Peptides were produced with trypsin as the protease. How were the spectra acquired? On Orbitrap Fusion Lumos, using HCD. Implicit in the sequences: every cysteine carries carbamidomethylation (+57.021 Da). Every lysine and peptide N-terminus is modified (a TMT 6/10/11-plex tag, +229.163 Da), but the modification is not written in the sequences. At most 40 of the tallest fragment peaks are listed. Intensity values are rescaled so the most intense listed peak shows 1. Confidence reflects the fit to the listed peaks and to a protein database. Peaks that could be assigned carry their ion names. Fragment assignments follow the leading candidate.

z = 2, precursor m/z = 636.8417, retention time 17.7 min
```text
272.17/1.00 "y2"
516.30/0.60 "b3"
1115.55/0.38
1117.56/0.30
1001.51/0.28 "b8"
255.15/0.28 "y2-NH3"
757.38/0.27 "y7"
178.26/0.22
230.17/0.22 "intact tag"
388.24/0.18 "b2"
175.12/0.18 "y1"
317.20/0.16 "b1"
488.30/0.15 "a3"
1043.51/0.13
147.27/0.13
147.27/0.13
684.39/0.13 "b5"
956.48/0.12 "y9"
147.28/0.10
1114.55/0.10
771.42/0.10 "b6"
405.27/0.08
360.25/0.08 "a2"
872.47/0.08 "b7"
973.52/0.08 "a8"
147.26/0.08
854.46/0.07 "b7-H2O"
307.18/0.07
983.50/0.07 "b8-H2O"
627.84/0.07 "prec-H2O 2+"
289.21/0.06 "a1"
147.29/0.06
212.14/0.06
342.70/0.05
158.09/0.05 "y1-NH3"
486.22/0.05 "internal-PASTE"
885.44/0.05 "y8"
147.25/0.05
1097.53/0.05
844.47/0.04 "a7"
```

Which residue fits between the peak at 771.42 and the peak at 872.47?
The spacing of 101.05 matches threonine (T), whose residue mass is 101.05.

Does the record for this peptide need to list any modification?
No.

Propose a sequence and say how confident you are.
{"SAQPASTEPR": "very strong"}